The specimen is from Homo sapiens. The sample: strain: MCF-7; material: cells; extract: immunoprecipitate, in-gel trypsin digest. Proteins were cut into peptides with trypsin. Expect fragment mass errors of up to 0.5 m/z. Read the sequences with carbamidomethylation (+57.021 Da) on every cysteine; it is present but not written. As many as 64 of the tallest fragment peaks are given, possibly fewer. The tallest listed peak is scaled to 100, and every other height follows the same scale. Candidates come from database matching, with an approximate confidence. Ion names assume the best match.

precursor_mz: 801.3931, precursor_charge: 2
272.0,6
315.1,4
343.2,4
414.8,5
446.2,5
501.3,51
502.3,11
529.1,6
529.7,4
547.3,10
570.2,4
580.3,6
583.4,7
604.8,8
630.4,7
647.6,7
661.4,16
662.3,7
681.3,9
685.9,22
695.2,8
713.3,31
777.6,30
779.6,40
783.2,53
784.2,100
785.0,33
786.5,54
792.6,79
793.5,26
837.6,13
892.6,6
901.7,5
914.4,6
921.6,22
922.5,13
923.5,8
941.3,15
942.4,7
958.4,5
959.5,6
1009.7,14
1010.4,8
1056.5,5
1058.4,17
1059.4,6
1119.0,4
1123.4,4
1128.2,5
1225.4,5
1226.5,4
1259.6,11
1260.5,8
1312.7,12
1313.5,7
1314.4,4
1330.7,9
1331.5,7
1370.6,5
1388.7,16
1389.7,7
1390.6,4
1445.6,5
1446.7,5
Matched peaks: 446.2 y4; 547.3 y5; 661.4 y6; 921.6 y8; 1058.4 y9; 529.7 y9(2+); 1259.6 y12; 630.4 y12(2+); 1388.7 y13; 695.2 y13(2+); 343.2 b3; 681.3 b7; 1330.7 b13; 685.9 y13-H2O(2+); 1312.7 b13-H2O; 792.6 parent-H2O(2+); 662.3 y6+i; 922.5 y8+i; 1059.4 y9+i; 1260.5 y12+i; 1331.5 b13+i; 1389.7 y13+i
Candidate peptides:
- GREGGSHFINTSSPR, probability 0.99
Modifications: none
Formula: C66H104N24O23
Calculated mass: 1600.7706 Da
Error: +0.6 ppm
Explained intensity: 32%
Bonds covered: 8 of 14
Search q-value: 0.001
Protein match: F-box-like/WD repeat-containing protein TBL1X (TBL1X, O60907)
Precursor neutral mass: 1600.772 Da